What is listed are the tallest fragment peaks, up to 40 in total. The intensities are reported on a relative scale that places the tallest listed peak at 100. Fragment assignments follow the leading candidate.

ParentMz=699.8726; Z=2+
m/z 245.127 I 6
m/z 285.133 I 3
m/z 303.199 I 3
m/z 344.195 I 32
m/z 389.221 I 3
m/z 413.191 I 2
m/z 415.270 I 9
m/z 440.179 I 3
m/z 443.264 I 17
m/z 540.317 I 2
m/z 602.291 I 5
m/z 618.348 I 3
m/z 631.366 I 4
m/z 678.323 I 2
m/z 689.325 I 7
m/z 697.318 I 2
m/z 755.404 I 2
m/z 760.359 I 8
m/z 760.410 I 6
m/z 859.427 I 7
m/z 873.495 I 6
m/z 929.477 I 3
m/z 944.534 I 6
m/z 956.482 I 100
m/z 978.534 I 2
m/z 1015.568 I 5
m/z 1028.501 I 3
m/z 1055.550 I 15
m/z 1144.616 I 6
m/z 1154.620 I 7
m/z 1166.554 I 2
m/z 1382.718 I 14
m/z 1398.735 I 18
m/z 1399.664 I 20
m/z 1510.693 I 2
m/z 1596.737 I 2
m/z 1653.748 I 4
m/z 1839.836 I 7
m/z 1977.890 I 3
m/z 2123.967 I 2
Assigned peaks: 602.291 y6 | 689.325 y7 | 760.359 y8 | 859.427 y9 | 956.482 y10 | 1055.550 y11 | 1154.620 y12 | 245.127 b2 | 344.195 b3 | 443.264 b4 | 540.317 b5 | 415.270 a4 | 1398.735 parent
Match: PFVVPVASPSGDAR 99%
Mods: none
Elemental formula: C63H99N17O19
Calculated monoisotopic mass: 1397.7303 Da
Mass error: +0.2 ppm
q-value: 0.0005
Neutral mass: 1397.731 Da
Residues the ladder does not order: P1-F2, P9-R14

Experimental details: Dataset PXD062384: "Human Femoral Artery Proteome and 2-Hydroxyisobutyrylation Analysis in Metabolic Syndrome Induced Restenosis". Derived from Homo sapiens. Digestion was done with trypsin. Instrument for these spectra: timsTOF Pro. Fragments with a clear isotope pattern were recalculated as singly charged ions.